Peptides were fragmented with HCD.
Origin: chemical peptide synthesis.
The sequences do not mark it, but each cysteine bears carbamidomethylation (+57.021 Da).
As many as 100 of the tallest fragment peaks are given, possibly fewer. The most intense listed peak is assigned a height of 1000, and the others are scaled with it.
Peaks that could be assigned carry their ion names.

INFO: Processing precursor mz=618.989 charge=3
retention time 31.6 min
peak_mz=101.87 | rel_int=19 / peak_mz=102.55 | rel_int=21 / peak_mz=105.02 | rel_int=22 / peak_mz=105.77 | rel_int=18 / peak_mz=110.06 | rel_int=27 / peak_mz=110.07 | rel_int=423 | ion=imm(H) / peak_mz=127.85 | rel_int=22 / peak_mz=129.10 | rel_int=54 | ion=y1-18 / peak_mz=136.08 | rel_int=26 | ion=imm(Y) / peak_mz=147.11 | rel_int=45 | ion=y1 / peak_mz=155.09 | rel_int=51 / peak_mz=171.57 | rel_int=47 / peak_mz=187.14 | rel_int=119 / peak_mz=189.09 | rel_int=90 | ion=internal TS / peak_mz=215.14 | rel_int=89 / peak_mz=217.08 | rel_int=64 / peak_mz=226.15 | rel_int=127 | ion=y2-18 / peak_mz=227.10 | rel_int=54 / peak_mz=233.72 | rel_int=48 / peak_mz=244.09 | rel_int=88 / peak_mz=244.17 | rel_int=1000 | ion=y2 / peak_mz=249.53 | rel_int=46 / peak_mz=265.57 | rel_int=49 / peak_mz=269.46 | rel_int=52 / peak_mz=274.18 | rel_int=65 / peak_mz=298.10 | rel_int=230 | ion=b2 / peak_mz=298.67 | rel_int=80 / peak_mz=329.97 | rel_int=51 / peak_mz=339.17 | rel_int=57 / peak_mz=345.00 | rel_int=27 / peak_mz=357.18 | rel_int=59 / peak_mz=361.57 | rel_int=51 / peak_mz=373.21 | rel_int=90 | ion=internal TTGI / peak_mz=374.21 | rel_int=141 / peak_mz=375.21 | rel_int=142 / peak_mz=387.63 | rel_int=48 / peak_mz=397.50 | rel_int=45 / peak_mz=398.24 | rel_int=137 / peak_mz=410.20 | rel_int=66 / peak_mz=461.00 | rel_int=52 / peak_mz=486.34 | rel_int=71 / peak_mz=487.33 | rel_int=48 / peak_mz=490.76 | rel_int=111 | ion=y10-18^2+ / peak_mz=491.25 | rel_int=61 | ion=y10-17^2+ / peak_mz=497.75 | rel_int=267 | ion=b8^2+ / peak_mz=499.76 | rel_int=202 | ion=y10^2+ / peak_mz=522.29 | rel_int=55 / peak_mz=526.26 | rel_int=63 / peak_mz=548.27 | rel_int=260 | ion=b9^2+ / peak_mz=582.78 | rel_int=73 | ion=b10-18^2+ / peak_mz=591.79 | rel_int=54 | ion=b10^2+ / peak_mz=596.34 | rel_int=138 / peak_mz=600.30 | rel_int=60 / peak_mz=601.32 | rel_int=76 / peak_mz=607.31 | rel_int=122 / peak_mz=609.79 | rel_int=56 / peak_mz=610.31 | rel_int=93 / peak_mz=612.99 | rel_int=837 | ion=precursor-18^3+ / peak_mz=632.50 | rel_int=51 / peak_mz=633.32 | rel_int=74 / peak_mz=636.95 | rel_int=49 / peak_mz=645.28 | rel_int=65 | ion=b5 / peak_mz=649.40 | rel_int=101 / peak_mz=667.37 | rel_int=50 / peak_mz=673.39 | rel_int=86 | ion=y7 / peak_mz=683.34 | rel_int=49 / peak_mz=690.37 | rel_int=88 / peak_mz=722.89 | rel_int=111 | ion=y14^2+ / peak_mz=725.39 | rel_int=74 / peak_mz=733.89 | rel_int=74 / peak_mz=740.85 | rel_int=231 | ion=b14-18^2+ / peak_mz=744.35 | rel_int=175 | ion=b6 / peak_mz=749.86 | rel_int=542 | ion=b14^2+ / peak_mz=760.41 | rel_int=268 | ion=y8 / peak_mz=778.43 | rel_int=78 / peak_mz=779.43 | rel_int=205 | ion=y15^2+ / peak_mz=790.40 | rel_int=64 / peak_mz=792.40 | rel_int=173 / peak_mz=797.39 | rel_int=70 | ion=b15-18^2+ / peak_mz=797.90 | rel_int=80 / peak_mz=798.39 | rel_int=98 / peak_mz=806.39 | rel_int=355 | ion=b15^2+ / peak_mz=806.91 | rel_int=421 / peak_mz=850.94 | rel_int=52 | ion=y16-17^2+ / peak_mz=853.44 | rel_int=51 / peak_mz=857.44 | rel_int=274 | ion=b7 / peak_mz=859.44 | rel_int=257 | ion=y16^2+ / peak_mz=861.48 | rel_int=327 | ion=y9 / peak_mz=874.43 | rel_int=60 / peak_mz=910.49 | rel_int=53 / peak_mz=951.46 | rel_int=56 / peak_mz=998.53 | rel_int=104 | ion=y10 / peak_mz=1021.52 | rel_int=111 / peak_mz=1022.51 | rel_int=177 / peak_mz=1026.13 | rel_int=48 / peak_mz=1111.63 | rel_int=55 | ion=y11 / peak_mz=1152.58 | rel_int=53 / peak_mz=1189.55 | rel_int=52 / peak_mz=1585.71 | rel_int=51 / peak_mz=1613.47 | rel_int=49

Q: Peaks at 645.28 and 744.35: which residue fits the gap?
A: The difference is 99.07, which corresponds to valine (V), residue mass 99.07.

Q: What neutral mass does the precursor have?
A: Applying (m/z − 1.00728) × 3 yields 1853.945 Da.

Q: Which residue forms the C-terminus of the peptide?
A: Lysine (K)

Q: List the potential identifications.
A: HCLAYVLHTSGTTGIPK
Assignment confidence: confident
Runners-up: n/a

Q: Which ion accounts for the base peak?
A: Identity of m/z 244.17: y2 - the last 2 residues (PK), charge 1+.

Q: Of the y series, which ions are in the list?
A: y1, y2, y7, y8, y9, y10, y11, y14, y15 and y16.

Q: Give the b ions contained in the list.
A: b2, b5, b6, b7, b8, b9, b10, b14 and b15.